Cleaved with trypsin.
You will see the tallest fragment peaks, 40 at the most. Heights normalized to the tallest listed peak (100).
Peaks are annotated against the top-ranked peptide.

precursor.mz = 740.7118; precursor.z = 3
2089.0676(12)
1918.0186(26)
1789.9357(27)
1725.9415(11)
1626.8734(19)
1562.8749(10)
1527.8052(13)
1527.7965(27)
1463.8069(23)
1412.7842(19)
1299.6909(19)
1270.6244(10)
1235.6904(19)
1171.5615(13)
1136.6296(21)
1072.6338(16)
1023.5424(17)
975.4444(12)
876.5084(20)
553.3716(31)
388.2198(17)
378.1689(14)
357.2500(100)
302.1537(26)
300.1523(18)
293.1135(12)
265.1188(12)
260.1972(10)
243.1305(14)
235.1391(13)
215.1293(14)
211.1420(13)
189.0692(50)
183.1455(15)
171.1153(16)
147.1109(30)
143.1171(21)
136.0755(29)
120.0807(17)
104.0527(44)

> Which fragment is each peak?
ion	m/z
y1	147.1109
y2	260.1972
y3	357.2500
y5	553.3716
y7	876.5084
y8	1023.5424
y9	1136.6296
y10	1299.6909
y11	1412.7842
y12	1527.8052
y13	1626.8734
y14	1789.9357
y17	2089.0676
b2	189.0692
b3	302.1537
y9-CH4SO	1072.6338
y10-CH4SO	1235.6904
y12-CH4SO	1463.8069
y13-CH4SO	1562.8749
y14-CH4SO	1725.9415
int(PL)	211.1420
int(EY-CO)	265.1188
int(EY)	293.1135
int(YVD)	378.1689
immonium M	104.0527
immonium Y	136.0755

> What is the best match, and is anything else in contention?
MGLEYVDLYLM(ox)HWPVPLK [99%]